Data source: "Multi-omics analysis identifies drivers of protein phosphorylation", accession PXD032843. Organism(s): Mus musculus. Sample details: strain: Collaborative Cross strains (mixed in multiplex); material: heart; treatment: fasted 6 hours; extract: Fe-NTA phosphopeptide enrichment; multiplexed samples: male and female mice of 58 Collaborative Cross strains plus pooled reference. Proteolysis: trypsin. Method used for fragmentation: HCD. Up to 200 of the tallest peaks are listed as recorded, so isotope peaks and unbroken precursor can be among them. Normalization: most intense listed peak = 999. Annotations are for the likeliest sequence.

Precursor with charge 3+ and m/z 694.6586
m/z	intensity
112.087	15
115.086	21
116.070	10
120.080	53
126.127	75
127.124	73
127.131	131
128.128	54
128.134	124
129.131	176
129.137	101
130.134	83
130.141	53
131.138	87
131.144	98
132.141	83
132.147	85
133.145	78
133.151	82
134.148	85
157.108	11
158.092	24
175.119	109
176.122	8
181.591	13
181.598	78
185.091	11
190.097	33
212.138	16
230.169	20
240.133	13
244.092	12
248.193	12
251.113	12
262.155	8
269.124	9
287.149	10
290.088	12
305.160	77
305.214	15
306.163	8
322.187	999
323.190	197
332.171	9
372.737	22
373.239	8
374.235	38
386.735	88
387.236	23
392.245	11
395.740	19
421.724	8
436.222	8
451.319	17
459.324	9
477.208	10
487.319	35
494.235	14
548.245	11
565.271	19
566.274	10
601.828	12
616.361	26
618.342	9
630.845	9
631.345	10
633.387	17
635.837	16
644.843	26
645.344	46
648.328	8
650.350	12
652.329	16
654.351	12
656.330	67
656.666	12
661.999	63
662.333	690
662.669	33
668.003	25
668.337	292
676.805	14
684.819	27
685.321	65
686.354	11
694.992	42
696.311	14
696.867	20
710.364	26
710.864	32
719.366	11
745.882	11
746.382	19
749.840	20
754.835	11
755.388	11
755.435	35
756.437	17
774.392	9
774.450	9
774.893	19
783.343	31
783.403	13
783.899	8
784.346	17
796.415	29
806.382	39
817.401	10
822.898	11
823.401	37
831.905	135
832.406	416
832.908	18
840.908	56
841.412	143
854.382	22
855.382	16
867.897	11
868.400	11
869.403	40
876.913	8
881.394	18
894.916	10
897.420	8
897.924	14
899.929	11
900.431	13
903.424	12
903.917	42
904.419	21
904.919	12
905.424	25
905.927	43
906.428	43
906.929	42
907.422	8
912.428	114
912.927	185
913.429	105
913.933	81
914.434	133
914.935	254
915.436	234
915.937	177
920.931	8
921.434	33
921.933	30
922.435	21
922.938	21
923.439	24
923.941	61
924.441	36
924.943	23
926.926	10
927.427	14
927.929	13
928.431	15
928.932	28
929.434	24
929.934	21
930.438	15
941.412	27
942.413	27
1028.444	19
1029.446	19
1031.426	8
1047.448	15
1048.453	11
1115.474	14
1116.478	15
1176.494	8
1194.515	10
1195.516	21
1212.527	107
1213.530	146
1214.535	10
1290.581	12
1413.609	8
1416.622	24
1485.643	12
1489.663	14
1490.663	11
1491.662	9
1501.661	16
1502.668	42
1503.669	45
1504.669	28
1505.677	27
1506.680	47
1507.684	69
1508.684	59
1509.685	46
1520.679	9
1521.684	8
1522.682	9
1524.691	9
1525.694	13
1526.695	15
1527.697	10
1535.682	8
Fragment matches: 175.119 (y1+ +R), 322.187 (y2+ +F), 494.235 (y4+ +GD), 565.271 (y5+ +A), 696.311 (y6+ +M), 783.343 (y7+ +S), 854.382 (y8+ +A), 941.412 (y9+ +S), 1028.444 (y10+ +S), 1115.474 (y11+ +S), 1212.527 (y12+ +P), 684.819 (y13++ +R), 157.108 (y1-H2O+), 158.092 (y1-NH3+), 305.160 (y2-NH3+), 477.208 (y4-NH3+), 548.245 (y5-NH3+), 1194.515 (y12-H2O+), 487.319 (b2-H3PO4+), 616.361 (b3-H3PO4+), 386.735 (b4-H3PO4++), 644.843 (b10-H3PO4++), 685.321 (b10-NH3++), 710.364 (b11-H3PO4++), 745.882 (b12-H3PO4++), 774.392 (b13-H3PO4++), 831.905 (b14-H3PO4++), 661.999 (prec-H3PO4+++), 244.092 (internal AGD), 112.087 (immonium R-NH3), 120.080 (immonium F), 305.214 (intact tag), 126.127 (reporter), 127.124 (reporter), 127.131 (reporter), 128.128 (reporter), 128.134 (reporter), 129.131 (reporter), 129.137 (reporter), 130.134 (reporter), 130.141 (reporter), 131.138 (reporter), 131.144 (reporter), 132.141 (reporter), 132.147 (reporter), 133.145 (reporter), 133.151 (reporter), 134.148 (reporter), 176.122 (y1+ M+1), 306.163 (y2-NH3+ M+1), 323.190 (y2+ M+1), 387.236 (b4-H3PO4++ M+1), 566.274 (y5+ M+1), 710.864 (b11-H3PO4++ M+1), 746.382 (b12-H3PO4++ M+1), 784.346 (y7+ M+1), 855.382 (y8+ M+1), 942.413 (y9+ M+1), 1029.446 (y10+ M+1), 1116.478 (y11+ M+1), 1213.530 (y12+ M+1), 1214.535 (y12+ M+2)
Suggested sequence: [TMTpro]-S[Phospho]LERPSSSASMAGDFR
P(correct): 99%
Molecular formula: C77[13C]7H138N23[15N]2O32PS; Theoretical neutral mass: 2080.9574 Da; Share of listed intensity explained: 43%; Protein: Sorbin and SH3 domain-containing protein 2 (Sorbs2, Q3UTJ2); Observed mass: 2080.954 Da